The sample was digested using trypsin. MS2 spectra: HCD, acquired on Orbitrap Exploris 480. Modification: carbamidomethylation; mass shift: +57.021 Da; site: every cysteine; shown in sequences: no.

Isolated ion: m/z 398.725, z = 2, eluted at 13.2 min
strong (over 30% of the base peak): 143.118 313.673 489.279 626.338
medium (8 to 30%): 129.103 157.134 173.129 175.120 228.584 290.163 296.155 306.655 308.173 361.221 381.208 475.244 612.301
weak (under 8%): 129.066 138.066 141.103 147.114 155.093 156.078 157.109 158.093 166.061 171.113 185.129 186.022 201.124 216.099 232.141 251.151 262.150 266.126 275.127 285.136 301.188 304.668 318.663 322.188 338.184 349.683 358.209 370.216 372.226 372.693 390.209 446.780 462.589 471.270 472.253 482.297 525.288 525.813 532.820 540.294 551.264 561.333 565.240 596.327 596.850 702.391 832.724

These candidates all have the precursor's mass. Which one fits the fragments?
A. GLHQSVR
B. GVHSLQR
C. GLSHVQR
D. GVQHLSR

GLHQSVR, choice A.

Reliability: almost certain
Annotated peaks: 313.673 -> y5^2; 489.279 -> y4; 143.118 -> a2; 626.338 -> y5; 175.120 -> y1; 361.221 -> y3; 290.163 -> b3-H2O; 308.173 -> b3; 472.253 -> y4-NH3; 266.126 -> int. HQ; 304.668 -> y5-H2O^2; 471.270 -> y4-H2O; 171.113 -> b2; 158.093 -> y1-NH3; 370.216 -> y6^2; 390.209 -> p-NH3^2; 251.151 -> int. LH; 216.099 -> int. QS; 157.109 -> y1-H2O